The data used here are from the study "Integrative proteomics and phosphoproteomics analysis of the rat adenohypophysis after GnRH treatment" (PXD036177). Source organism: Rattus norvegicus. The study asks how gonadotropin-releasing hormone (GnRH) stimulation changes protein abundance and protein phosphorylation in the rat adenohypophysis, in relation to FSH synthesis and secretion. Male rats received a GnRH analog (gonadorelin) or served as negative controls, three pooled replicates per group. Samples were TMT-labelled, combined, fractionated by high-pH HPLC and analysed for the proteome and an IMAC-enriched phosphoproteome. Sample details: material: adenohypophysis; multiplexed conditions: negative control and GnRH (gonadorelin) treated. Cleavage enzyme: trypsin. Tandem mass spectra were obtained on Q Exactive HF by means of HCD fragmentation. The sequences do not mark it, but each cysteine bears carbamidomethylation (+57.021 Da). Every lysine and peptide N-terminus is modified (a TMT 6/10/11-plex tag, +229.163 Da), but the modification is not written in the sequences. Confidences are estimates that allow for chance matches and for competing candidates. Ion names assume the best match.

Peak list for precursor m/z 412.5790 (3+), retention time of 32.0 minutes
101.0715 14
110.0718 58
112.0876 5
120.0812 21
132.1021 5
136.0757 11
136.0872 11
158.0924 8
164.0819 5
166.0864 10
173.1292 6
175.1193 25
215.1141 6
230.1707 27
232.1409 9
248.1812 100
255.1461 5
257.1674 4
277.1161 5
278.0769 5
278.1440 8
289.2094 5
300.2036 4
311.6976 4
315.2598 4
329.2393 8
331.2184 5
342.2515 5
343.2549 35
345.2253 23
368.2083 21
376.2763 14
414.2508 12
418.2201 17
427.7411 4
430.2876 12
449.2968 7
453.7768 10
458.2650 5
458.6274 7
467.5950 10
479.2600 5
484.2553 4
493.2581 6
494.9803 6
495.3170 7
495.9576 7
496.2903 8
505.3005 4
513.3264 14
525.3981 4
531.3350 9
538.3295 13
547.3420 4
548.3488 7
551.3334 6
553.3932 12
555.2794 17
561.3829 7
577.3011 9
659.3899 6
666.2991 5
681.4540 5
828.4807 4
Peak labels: {"y1": 175.12, "y3": 418.22, "y4": 555.28, "y4(2+)": 278.14, "b1": 343.25, "b3": 553.39, "b4": 681.45, "y1-NH3": 158.09, "a1": 315.26, "a3": 525.40, "Imm-Q": 101.07, "Imm-H": 110.07, "Imm-R-NH3": 112.09, "intact tag": 230.17}
First choice: LPLQHGWR
How sure: 98%
PTMs: only the fixed ones; Chemical formula: C55[13C]4H91N16[15N]O12; Precursor mass error: +1.1 ppm; Intensity explained: 33%; Backbone bonds with an ion: 5 of 7; Residues the ladder does not order: P2-L3, G6-W7